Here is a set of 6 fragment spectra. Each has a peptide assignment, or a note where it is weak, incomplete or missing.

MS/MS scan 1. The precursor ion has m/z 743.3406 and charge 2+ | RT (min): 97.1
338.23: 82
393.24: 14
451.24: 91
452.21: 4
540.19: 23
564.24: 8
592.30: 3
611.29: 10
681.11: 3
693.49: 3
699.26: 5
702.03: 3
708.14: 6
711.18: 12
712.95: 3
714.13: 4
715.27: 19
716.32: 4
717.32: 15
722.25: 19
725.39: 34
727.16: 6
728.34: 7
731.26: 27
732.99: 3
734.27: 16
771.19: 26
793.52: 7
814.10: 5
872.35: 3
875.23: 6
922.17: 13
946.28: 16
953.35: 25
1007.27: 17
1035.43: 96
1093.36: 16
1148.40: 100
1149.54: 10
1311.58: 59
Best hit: (tmt)-YM(ox)AC(cam)C(triox)LLYR (90%)
Share of listed intensity explained: 76%
Observed mass: 1484.667 Da
Assignments:
* 338.23 = y2
* 393.24 = b1
* 451.24 = y3
* 452.21 = y3 iso1
* 540.19 = b2
* 564.24 = y4
* 611.29 = b3
* 715.27 = y5
* 716.32 = y5 iso1
* 734.27 = precursor-H2O(2+)
* 771.19 = b4
* 875.23 = y6
* 922.17 = b5
* 946.28 = y7
* 1007.27 = a6
* 1035.43 = b6
* 1093.36 = y8
* 1148.40 = b7
* 1149.54 = b7 iso1
* 1311.58 = b8

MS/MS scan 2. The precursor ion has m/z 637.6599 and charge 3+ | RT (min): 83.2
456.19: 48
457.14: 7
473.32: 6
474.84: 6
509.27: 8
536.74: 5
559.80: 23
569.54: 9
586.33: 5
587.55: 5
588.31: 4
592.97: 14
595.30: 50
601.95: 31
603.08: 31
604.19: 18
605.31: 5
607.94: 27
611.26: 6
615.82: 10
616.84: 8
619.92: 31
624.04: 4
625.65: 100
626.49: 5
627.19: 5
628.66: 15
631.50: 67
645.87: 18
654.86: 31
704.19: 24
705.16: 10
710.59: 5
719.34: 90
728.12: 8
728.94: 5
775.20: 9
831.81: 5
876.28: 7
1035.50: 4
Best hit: (tmt)-GSVESN(deam)GSSTATFPLRA (75%)
Observed mass: 1909.958 Da
Assignments:
* 456.19 = y4
* 457.14 = y4 iso1
* 559.80 = b10-H2O(2+)
* 595.30 = b11-H2O(2+)
* 601.95 = b4
* 603.08 = y5
* 631.50 = precursor-H2O(3+)
* 645.87 = b12-H2O(2+)
* 654.86 = b12(2+)
* 704.19 = y6
* 705.16 = y6 iso1
* 728.12 = b13(2+)
* 775.20 = y7
* 876.28 = y8

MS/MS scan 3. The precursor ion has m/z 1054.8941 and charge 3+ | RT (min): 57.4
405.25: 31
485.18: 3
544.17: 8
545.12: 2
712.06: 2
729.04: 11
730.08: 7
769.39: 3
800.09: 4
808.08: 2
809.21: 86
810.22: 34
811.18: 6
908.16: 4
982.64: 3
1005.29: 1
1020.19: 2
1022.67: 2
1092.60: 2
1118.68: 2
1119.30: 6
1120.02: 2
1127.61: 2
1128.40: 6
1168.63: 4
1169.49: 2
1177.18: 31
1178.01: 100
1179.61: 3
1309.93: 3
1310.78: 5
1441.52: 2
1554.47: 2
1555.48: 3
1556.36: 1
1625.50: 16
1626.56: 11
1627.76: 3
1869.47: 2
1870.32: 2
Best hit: (tmt)-SPAPATGASGQASELAPSTADSAVPPAPAK(tmt) (90%)
Share of listed intensity explained: 73%
Observed mass: 3161.660 Da
Termini: one end was not made by the enzyme
Assignments:
* 405.25 = y6(2+)
* 485.18 = b3
* 544.17 = y3
* 545.12 = y3 iso1
* 809.21 = y6
* 810.22 = y6 iso1
* 908.16 = y7
* 1128.40 = b23(2+)
* 1178.01 = b24(2+)
* 1309.93 = b27(2+)
* 1441.52 = b14
* 1554.47 = b15
* 1625.50 = b16
* 1626.56 = b16 iso1

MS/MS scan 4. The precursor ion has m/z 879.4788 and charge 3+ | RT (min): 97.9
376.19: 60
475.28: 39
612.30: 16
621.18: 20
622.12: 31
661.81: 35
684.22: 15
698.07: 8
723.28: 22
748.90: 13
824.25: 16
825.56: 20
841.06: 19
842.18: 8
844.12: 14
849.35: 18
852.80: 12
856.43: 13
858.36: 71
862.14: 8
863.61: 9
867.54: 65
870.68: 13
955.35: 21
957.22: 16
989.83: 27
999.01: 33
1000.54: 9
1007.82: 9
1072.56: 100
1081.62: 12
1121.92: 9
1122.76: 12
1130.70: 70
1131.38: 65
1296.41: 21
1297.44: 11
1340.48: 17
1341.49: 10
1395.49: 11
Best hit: (tmt)-EILVGDVGQT(-h2o)VDDPYTTFVK(tmt) (30%); (tmt)-EILVGDVGQTVD(-h2o)DPYTTFVK(tmt) (25%); (tmt)-EILVGDVGQTVDD(-h2o)PYTTFVK(tmt) (25%)
Observed mass: 2635.415 Da
Assignments for the leading candidate:
* 376.19 = y1
* 475.28 = y2
* 612.30 = b10(2+)
* 622.12 = y3
* 661.81 = b11(2+)
* 684.22 = b4
* 723.28 = y4
* 748.90 = y11(2+)
* 824.25 = y5
* 825.56 = b14(2+)
* 841.06 = y13(2+)
* 856.43 = b6
* 955.35 = b7
* 957.22 = b16(2+)
* 999.01 = b17-H2O(2+)
* 1007.82 = b17(2+)
* 1072.56 = b18-H2O(2+)
* 1081.62 = b18(2+)
* 1121.92 = b19-H2O(2+)
* 1131.38 = b19(2+)
* 1296.41 = y9-H2O
* 1297.44 = y9-H2O iso1

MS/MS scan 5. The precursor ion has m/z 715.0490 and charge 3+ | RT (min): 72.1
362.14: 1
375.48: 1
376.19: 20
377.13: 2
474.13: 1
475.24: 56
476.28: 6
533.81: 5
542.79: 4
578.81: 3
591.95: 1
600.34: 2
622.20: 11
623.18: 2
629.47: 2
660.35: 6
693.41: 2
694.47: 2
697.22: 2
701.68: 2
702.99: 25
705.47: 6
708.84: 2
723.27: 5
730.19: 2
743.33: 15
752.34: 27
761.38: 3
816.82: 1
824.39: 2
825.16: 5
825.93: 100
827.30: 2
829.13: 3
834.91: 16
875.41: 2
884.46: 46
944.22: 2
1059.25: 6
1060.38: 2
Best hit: (tmt)-DVGQTVDDPYTTFVK(tmt) (99%)
Share of listed intensity explained: 81%
Observed mass: 2142.125 Da
Termini: one end was not made by the enzyme
Assignments:
* 376.19 = y1
* 377.13 = y1 iso1
* 475.24 = y2
* 476.28 = y2 iso1
* 533.81 = y7-H2O(2+)
* 542.79 = y7(2+)
* 578.81 = b9(2+)
* 600.34 = y8(2+)
* 622.20 = y3
* 623.18 = y3 iso1
* 660.35 = b10(2+)
* 701.68 = b11-H2O(2+)
* 723.27 = y4
* 752.34 = b12-H2O(2+)
* 761.38 = b12(2+)
* 824.39 = y5
* 825.93 = b13-H2O(2+)
* 829.13 = b6
* 834.91 = b13(2+)
* 884.46 = b14(2+)
* 1059.25 = b8
* 1060.38 = b8 iso1

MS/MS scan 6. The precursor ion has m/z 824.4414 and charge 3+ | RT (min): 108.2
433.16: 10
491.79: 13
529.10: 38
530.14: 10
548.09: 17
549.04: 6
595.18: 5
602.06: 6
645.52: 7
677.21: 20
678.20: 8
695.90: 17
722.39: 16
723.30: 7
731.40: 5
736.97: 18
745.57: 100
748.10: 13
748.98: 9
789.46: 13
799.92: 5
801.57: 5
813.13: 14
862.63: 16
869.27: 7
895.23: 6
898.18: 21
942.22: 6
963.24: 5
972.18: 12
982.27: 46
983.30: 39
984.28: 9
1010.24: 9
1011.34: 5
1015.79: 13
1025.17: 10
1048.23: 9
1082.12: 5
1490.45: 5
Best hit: (tmt)-DAIPENLPPLTADFAED(cam)K(tmt) (40%)
Observed mass: 2470.302 Da
Assignments:
* 491.79 = b7(2+)
* 529.10 = b3
* 530.14 = b3 iso1
* 548.09 = y2
* 549.04 = y2 iso1
* 645.52 = b10(2+)
* 677.21 = y3
* 678.20 = y3 iso1
* 695.90 = b11(2+)
* 722.39 = b12-H2O(2+)
* 731.40 = b12(2+)
* 745.57 = y11(2+)
* 748.10 = y4
* 801.57 = y12(2+)
* 862.63 = b14(2+)
* 869.27 = b6
* 895.23 = y5
* 898.18 = b15(2+)
* 972.18 = y15(2+)
* 982.27 = b7
* 1010.24 = y6
* 1011.34 = y6 iso1
* 1048.23 = b17(2+)

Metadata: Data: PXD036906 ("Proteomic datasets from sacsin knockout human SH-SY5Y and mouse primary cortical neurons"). This sample is of Mus musculus origin. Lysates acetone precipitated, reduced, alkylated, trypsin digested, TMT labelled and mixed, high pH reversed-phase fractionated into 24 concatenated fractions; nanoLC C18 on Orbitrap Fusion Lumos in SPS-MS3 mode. The enzyme used for digestion was trypsin. Ion dissociation was performed by CID. Fragments were measured at unit resolution, so match them within 0.5 m/z.